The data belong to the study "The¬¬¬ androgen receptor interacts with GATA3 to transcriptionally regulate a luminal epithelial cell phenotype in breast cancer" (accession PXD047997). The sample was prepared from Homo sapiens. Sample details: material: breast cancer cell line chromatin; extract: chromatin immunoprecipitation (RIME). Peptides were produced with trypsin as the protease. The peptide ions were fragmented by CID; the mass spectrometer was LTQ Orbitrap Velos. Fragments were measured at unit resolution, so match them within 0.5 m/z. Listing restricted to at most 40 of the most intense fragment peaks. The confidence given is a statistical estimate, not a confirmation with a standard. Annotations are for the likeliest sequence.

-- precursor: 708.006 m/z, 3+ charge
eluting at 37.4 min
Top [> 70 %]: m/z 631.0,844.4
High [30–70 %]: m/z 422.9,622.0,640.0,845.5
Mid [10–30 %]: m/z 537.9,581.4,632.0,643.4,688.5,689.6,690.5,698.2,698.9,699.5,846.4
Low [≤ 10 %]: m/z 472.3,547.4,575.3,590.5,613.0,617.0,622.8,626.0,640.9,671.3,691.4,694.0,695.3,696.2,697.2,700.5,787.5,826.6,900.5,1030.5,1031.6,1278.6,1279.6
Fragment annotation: 844.4: y8; 422.9: y8 2+; 472.3: y9 2+ +V; 1030.5: y10 +S; 590.5: b11 2+; 1278.6: b12 +V; 640.0: b12 2+; 688.5: b13 2+ +P; 537.9: b10-H2O 2+; 581.4: b11-H2O 2+; 631.0: b12-H2O 2+; 845.5: y8 13C; 1031.6: y10 13C
First choice: ALRTDYN[Deamidated]ASVSVPDSSGPER (unlikely)